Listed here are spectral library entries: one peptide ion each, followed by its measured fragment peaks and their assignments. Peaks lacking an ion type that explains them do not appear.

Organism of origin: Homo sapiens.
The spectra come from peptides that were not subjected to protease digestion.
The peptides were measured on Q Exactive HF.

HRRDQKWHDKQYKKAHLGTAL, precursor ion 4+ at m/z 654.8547
560.280 2 "b12+++"
565.294 4 "b4+"
752.735 2 "b17+++"
1157.111 1 "b18++"
1234.147 3 "b20-H2O++"
1259.612 11 "b9+"
1387.700 3 "b10+"
1515.763 7 "b11+"
2143.112 11 "b16+"
2414.267 15 "b19+"
2457.308 7 "a20+"
2467.287 15 "b20-H2O+"
2485.299 30 "b20+"
2616.392 100 "prec+"
Probability correct: 99%

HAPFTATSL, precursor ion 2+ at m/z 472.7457
70.066 11 "imm P"
74.061 31 "imm T"
86.097 81 "imm L/I"
110.071 21 "imm H"
132.102 73 "y1+"
171.077 18 "internal-TS-H2O"
181.108 19 "a2+"
189.087 25 "internal-TS"
201.123 16 "y2-H2O+"
209.103 81 "b2+"
219.134 100 "y2+"
245.128 11 "internal-PF"
268.634 14 "b5-H2O++"
304.153 16 "b6-H2O++"
328.166 6 "internal-PFT-H2O"
346.176 14 "internal-PFT"
354.676 23 "b7-H2O++"
417.213 15 "internal-APFT"
453.223 26 "b4+"
536.260 39 "b5-H2O+"
554.272 43 "b5+"
607.297 21 "b6-H2O+"
625.309 49 "b6+"
708.346 36 "b7-H2O+"
726.357 6 "b7+"
Probability correct: 99%